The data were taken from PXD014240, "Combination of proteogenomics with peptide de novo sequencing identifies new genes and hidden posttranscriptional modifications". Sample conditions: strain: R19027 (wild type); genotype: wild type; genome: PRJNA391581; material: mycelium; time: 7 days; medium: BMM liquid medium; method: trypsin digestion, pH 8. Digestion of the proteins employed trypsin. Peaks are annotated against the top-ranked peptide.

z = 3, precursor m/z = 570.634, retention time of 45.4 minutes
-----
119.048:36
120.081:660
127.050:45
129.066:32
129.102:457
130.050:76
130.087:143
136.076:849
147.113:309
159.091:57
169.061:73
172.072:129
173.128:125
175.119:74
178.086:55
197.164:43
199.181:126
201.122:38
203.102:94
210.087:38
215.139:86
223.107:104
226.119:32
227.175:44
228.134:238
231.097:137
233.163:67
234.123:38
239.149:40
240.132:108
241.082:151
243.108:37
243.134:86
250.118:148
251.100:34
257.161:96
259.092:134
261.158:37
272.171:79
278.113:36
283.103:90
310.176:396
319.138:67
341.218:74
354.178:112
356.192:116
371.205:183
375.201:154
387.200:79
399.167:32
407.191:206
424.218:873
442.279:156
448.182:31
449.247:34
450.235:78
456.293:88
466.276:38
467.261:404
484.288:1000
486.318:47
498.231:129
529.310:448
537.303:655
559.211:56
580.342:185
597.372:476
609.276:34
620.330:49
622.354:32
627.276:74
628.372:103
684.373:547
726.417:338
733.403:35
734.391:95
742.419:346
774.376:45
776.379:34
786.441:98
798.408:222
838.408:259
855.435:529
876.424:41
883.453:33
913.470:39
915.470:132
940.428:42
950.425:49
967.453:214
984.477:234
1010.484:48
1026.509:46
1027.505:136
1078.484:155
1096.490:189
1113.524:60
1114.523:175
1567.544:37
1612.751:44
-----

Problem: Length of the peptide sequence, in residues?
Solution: 14 residues long.

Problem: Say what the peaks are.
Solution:
120.08	b2-H2O++
129.10	y1-H2O
130.09	y1-NH3
136.08	imm. Y
147.11	y1
172.07	int. GN
199.18	int. LL-CO
215.14	int. LE-CO
227.18	int. LL
228.13	int. NL
231.10	int. EE-CO
233.16	int. FI-CO
239.15	b2-H2O
240.13	b2-NH3
241.08	int. EE-H2O
243.11	int. QN
243.13	int. LE
250.12	int. NY-CO
257.16	b2
259.09	int. EE
261.16	int. FI
278.11	int. NY
310.18	y2
319.14	int. GNF
341.22	int. NLL
354.18	b3-NH3
356.19	int. QNL
371.21	b3
375.20	int. NFI
407.19	y3-NH3
424.22	y3
448.18	int. EGNF
456.29	a4
466.28	b4-H2O
467.26	b4-NH3
484.29	b4
537.30	y4
580.34	b5-NH3
597.37	b5
684.37	y5
726.42	b6
798.41	y6
838.41	y7-NH3
855.44	y7
967.45	y8-NH3
984.48	y8
1096.49	y9-NH3
1113.52	y9

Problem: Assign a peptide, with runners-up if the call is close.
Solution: KQNLLEEGNFINYK
Confidence in the match: 0.99

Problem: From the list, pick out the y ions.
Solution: y1, y2, y3, y4, y5, y6, y7, y8 and y9.

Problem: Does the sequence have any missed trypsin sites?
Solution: Number missed: 1, directly after K1.

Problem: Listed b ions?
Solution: b2, b3, b4, b5 and b6.